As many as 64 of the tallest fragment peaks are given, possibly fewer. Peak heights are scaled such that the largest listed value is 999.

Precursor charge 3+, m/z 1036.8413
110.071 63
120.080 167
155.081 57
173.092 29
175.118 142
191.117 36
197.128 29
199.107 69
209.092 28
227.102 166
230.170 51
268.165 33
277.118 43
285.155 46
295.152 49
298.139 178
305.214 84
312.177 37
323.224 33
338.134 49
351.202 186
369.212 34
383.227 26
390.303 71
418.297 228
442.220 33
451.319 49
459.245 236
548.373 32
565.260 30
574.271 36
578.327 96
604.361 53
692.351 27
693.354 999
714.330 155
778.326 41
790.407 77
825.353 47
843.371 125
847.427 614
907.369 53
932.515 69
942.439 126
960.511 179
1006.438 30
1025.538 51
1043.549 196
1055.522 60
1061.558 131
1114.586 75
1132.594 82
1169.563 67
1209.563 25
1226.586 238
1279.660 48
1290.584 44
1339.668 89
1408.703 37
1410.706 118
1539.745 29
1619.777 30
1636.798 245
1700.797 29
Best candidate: [TMTpro]-IC[Carbamidomethyl]DPGLTAFEPEALGNLVEGM[Oxidation]DFHR
P(correct): 99%
Molecular formula: C130[13C]7H211N33[15N]2O43S2
Calculated mass: 3107.5017 Da
Error: +0.1 ppm
Explained intensity: 89%
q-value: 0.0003
Protein match: Calcium/calmodulin-dependent protein kinase type II subunit delta (Camk2d, Q6PHZ2)
Species: Mus musculus
Residues the ladder does not order: P11-L14, G15-L17, G20-M21
Peak labels: 110.07 = H immonium; 120.08 = F immonium; 155.08 = PG internal; 173.09 = TA internal; 175.12 = y1; 199.11 = EP-28 internal; 209.09 = EP-18 internal; 227.10 = EP internal; 268.17 = PGL internal; 277.12 = FE internal; 285.16 = LGN internal; 295.15 = y2-17; 298.14 = PEA internal; 305.21 = whole tag; 312.18 = y2; 369.21 = PGLT internal; 390.30 = a1; 418.30 = b1; 442.22 = y3-17; 459.25 = y3; 574.27 = y4; 578.33 = b2; 693.35 = b3; 714.33 = y6-64; 778.33 = y6; 790.41 = b4; 843.37 = y7-64; 847.43 = b5; 907.37 = y7; 932.52 = a6; 942.44 = y8-64; 960.51 = b6; 1006.44 = y8; 1043.55 = b7-18; 1055.52 = y9-64; 1061.56 = b7; 1114.59 = b8-18; 1132.59 = b8; 1169.56 = y10-64; 1226.59 = y11-64; 1279.66 = b9; 1290.58 = y11; 1339.67 = y12-64; 1408.70 = b10; 1410.71 = y13-64; 1539.75 = y14-64; 1636.80 = y15-64; 1700.80 = y15

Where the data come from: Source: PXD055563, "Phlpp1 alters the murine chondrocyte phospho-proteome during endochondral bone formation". Species of origin: Mus musculus. The sample: material: chondrocytes; extract: total protein (unenriched); fraction: 10. The protein sample was treated with trypsin for digestion. Data were collected on Orbitrap Fusion Lumos.